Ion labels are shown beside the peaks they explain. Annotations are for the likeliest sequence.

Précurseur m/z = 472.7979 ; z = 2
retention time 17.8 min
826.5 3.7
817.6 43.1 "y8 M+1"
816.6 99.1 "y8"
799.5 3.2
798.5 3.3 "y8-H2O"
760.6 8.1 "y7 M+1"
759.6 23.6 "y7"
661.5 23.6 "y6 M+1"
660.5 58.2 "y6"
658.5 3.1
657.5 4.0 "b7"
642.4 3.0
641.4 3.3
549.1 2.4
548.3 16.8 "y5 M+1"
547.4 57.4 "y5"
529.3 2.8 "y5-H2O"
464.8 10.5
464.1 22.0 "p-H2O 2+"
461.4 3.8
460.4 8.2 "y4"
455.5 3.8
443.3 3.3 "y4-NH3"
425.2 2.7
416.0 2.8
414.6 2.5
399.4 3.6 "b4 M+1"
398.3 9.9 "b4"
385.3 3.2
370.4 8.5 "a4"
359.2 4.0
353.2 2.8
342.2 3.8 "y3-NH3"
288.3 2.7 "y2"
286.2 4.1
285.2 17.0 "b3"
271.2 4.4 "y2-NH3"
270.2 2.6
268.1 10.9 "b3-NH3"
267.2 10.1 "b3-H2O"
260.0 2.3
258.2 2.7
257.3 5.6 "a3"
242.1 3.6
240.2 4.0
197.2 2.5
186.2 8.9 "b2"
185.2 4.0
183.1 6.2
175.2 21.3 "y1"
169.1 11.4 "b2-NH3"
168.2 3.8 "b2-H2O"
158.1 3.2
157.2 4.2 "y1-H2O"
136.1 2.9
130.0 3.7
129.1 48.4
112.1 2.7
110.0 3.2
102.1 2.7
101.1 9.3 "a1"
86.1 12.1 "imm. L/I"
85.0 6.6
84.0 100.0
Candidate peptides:
1. KGVISTAIR | 0.99
Modifications: none | Formula: C41H77N13O12 | Monoisotopic mass: 943.5815 Da | Intensity explained: 67% | Bond coverage: 7 of 8 | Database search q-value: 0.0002 | Source protein: Uncharacterized protein (TGME49_255160, S8F0C2)

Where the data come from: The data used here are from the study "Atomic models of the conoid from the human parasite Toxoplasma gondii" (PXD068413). Sample organism: Toxoplasma gondii. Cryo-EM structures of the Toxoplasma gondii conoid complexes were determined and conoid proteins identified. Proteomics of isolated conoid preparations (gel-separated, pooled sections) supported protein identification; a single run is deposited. The protease used was trypsin. Measured on Orbitrap Eclipse. Expect fragment mass errors of up to 0.5 m/z.